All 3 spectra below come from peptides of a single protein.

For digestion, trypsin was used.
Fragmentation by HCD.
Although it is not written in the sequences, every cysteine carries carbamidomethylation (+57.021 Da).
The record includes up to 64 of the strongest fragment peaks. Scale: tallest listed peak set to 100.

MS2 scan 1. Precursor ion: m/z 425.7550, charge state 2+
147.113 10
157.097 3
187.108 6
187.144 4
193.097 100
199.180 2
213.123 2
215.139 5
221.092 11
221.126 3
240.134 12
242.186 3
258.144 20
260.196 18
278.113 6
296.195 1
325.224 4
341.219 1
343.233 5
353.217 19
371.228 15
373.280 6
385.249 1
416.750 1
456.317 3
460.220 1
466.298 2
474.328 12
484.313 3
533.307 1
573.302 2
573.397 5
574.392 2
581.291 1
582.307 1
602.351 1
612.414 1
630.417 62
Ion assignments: 147.113 (y1 +K), 260.196 (y2 +I), 373.280 (y3 +I), 474.328 (y4 +T), 573.397 (y5 +V), 630.417 (y6 +G), 221.092 (b2 +GY), 278.113 (b3 +G), 242.186 (y2-18), 456.317 (y4-18), 460.220 (b5-18), 573.302 (b6-18), 193.097 (a2), 416.750 (p-18(2+)), 157.097 (int GV), 187.144 (int TI-28), 215.139 (int TI), 240.134 (int GVT-18), 258.144 (int GVT), 371.228 (int GVTI)
Call: GYGVTIIK - 99%

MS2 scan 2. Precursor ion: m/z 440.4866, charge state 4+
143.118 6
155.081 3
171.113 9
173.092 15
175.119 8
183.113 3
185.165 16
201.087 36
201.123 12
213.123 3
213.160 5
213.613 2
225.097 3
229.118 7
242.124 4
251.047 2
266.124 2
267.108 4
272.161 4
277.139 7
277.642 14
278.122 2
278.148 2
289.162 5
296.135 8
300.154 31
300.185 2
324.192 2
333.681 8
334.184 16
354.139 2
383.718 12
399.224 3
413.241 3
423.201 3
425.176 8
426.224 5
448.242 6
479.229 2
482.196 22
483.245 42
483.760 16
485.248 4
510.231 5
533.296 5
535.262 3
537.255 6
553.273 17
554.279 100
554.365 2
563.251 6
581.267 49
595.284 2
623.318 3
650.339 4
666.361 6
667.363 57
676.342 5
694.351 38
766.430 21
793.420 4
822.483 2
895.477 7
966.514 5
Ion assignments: 175.119 (y1 +R), 289.162 (y2 +N), 426.224 (y3 +H), 213.613 (y3(2+)), 483.245 (y4 +G), 242.124 (y4(2+)), 554.279 (y5 +A), 277.642 (y5(2+)), 667.363 (y6 +I), 334.184 (y6(2+)), 766.430 (y7 +V), 383.718 (y7(2+)), 895.477 (y8 +E), 448.242 (y8(2+)), 966.514 (y9 +A), 483.760 (y9(2+)), 533.296 (y10(2+) +V), 296.135 (b3 +ASH), 425.176 (b4 +E), 482.196 (b5 +G), 581.267 (b6 +V), 694.351 (b7 +L), 793.420 (b8 +V), 537.255 (y5-17), 650.339 (y6-17), 278.122 (b3-18), 563.251 (b6-18), 676.342 (b7-18), 553.273 (a6), 666.361 (a7), 143.118 (int VA-28), 171.113 (int VA), 173.092 (int AE-28), 185.165 (int VL-28), 201.087 (int AE), 201.123 (int EV-28), 213.160 (int VL), 225.097 (int SH), 229.118 (int EV), 266.124 (int AGH), 267.108 (int HE), 300.154 (int VAE), 354.139 (int SHE), 399.224 (int EGVL), 413.241 (int LVAE), 423.201 (int HEGV)
Call: ASHEGVLVAEVIAGHNR - 99%

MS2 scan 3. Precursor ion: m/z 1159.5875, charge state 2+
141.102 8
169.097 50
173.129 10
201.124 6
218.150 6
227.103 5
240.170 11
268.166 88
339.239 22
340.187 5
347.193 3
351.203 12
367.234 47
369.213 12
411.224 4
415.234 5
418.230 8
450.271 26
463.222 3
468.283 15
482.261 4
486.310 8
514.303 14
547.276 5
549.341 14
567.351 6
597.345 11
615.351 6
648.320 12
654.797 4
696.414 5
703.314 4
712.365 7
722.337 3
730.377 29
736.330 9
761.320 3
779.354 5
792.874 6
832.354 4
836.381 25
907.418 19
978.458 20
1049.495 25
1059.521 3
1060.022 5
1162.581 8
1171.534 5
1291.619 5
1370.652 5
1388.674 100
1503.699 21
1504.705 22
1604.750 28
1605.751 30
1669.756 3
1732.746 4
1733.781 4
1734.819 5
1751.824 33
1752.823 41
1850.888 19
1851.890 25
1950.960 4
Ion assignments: 218.150 (y2 +AK), 347.193 (y3 +E), 418.230 (y4 +A), 547.276 (y5 +E), 648.320 (y6 +T), 779.354 (y7 +M), 836.381 (y8 +G), 907.418 (y9 +A), 978.458 (y10 +A), 1049.495 (y11 +A), 1162.581 (y12 +I), 1291.619 (y13 +E), 1388.674 (y14 +P), 1503.699 (y15 +D), 1604.750 (y16 +T), 1751.824 (y17 +F), 1850.888 (y18 +V), 1059.521 (y21(2+) +PAV), 201.124 (b2 +TV), 369.213 (b4 +PA), 468.283 (b5 +V), 567.351 (b6 +V), 1370.652 (y14-18), 351.203 (b4-18), 450.271 (b5-18), 549.341 (b6-18), 696.414 (b7-18), 173.129 (a2), 141.102 (int PA-28), 169.097 (int PA), 227.103 (int PE), 268.166 (int VPA), 340.187 (int PEI), 367.234 (int VPAV), 411.224 (int PEIA), 463.222 (int VFTD), 482.261 (int PEIAA), 514.303 (int PAVVF), 615.351 (int PAVVFT), 1060.022 (y21(2+) iso1), 1504.705 (y15 iso1), 1605.751 (y16 iso1), 1752.823 (y17 iso1), 1851.890 (y18 iso1)
Call: TVPAVVFTDPEIAAAGMTEAEAK - 99%

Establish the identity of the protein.
Dihydrolipoyl dehydrogenase (B9G79_14605, A0A1Z3NB53, Bdellovibrio bacteriovorus).

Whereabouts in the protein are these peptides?
GYGVTIIK (105-112), ASHEGVLVAEVIAGHNR (323-339), TVPAVVFTDPEIAAAGMTEAEAK (345-367).

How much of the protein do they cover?
The peptides include 48 of the 473 residues of the protein (10%).